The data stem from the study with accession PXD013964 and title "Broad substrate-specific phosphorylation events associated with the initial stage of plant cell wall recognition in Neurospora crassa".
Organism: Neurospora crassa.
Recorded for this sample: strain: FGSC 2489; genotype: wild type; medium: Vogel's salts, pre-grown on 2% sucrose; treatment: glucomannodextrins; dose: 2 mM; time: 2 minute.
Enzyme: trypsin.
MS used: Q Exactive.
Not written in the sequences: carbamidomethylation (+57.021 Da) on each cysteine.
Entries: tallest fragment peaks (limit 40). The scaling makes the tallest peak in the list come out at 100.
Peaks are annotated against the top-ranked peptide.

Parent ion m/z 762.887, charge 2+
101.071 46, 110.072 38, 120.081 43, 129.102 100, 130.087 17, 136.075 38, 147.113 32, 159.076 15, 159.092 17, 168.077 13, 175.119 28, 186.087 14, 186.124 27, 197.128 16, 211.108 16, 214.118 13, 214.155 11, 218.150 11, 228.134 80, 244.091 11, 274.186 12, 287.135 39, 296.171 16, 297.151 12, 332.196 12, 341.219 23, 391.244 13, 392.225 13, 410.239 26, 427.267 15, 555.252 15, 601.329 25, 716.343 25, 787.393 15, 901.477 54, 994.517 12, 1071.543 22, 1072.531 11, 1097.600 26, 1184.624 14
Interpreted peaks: 147.113 [y1] | 218.150 [y2] | 332.196 [y3] | 994.517 [y9] | 159.076 [b2] | 287.135 [b3] | 129.102 [y1-H2O] | 130.087 [y1-NH3] | 427.267 [y4-H2O] | 101.071 [imm(Q)] | 136.075 [imm(Y)]
Possible identities:
1) TGQIMYTGDILNAK (confidence 90%)
Calculated mass: 1523.7654 Da | Explained intensity: 34% | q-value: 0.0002 | Taxon: Neurospora crassa | Measured neutral mass: 1523.759 Da | Order taken from the database: T1-G2, I4-M5, Y6-L11